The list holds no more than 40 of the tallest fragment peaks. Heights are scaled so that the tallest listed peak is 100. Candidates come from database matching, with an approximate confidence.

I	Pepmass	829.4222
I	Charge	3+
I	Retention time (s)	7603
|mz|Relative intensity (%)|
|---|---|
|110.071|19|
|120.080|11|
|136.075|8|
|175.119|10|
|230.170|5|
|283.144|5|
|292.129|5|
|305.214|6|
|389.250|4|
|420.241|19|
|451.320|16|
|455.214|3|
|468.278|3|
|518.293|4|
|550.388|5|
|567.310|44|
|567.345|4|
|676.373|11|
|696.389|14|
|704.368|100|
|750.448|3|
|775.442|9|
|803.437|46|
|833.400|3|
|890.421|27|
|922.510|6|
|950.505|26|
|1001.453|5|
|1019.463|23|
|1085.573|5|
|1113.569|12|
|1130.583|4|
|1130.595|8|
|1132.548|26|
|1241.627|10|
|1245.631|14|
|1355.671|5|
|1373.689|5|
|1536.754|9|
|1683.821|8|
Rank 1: [TMTpro]-N[Deamidated]FHVFYQLLEGGEEETLR (prob. 0.99)
Formula: C107[13C]7H169N25[15N]2O35 | Theoretical neutral mass: 2485.2450 Da | Share of listed intensity explained: 87% | Bond coverage: 14 of 17 | Organism: Mus musculus | Measured neutral mass: 2485.245 Da | Order taken from the database: G12-E14, T16-L17
Ion assignments:
m/z 175.119: y_1+
m/z 389.250: y_3+
m/z 518.293: y_4+
m/z 833.400: y_7+
m/z 890.421: y_8+
m/z 1019.463: y_9+
m/z 1132.548: y_10+
m/z 1245.631: y_11+
m/z 1373.689: y_12+
m/z 1536.754: y_13+
m/z 1683.821: y_14+
m/z 420.241: b_1+
m/z 567.310: b_2+
m/z 704.368: b_3+
m/z 803.437: b_4+
m/z 950.505: b_5+
m/z 1113.569: b_6+
m/z 1241.627: b_7+
m/z 1001.453: y_9-H2O+
m/z 1355.671: y_12-H2O+
m/z 676.373: a_3+
m/z 775.442: a_4+
m/z 922.510: a_5+
m/z 1085.573: a_6+
m/z 292.129: internal-YQ
m/z 110.071: immonium H
m/z 120.080: immonium F
m/z 136.075: immonium Y
m/z 305.214: whole tag

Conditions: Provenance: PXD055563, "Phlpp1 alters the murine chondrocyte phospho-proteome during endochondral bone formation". Species sampled: Mus musculus. Sample details: material: chondrocytes; extract: total protein (unenriched); fraction: 07. Digestion protease: trypsin. Spectrometer: Orbitrap Fusion Lumos.